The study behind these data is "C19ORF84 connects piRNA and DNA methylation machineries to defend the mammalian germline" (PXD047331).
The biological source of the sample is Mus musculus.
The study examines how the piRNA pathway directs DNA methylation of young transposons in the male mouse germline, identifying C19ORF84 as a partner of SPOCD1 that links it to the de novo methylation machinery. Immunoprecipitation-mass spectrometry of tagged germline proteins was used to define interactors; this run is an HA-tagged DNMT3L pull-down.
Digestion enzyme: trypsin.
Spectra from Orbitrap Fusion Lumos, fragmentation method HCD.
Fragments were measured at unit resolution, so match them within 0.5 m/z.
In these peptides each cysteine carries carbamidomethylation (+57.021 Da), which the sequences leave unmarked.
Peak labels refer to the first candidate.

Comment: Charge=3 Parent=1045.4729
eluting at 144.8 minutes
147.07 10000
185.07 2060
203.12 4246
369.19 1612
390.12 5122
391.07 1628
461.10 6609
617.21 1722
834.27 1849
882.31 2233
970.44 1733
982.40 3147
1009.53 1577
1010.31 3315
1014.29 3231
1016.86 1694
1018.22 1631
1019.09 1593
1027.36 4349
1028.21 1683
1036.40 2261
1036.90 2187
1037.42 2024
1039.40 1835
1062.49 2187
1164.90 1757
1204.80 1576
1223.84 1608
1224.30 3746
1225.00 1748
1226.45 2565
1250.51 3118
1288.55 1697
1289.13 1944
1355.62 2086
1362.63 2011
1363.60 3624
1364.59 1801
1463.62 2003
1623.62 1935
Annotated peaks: 982.40 is y8 | 1226.45 is y10 +DE | 1355.62 is y11 +E | 1224.30 is y23++ | 1288.55 is y25++ +GA | 390.12 is b3 +[Acetyl]-M[Oxidation]EA | 461.10 is b4 +A | 617.21 is b6 +VG | 834.27 is b18++ | 1250.51 is y24-H2O++ | 882.31 is b9-H2O | 391.07 is b3 isotope
Possible peptides:
- [Acetyl]-M[Oxidation]EAAVGAPDGVDQGGVGPLEDETPM[Oxidation]DAYLR (90%)
PTMs: acetylation on the N-terminus, oxidation on M1 and oxidation on M25; Calculated monoisotopic mass: 3133.3856 Da; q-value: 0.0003; From protein: OTU domain-containing protein 4 (Otud4, B2RRE7); Species: Mus musculus; Measured neutral mass: 3133.397 Da